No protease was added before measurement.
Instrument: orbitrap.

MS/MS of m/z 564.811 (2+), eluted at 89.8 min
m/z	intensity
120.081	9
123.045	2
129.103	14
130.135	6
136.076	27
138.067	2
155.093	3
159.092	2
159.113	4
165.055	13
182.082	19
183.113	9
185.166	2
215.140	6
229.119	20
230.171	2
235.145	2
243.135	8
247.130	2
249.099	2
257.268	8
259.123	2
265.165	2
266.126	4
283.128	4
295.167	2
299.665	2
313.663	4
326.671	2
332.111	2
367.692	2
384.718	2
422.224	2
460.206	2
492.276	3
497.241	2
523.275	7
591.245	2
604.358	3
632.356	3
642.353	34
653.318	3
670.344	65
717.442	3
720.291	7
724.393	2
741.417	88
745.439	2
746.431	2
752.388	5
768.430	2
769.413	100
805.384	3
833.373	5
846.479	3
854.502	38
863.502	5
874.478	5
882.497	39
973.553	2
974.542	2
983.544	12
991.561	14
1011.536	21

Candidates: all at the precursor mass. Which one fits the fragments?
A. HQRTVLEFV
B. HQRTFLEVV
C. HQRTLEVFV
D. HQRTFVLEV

The answer is D, HQRTFVLEV.

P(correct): 99%
Fragment annotation:
  247.130 y2
  863.502 y7
  991.561 y8
  266.126 b2
  422.224 b3
  523.275 b4
  670.344 b5
  769.413 b6
  882.497 b7
  1011.536 b8
  229.119 y2-H2O
  846.479 y7-NH3
  973.553 y8-H2O
  974.542 y8-NH3
  249.099 b2-NH3
  653.318 b5-NH3
  326.671 b5-H2O++
  752.388 b6-NH3
  642.353 a5
  741.417 a6
  854.502 a7
  983.544 a8
  215.140 internal LE-CO
  243.135 internal LE
  120.081 Imm-F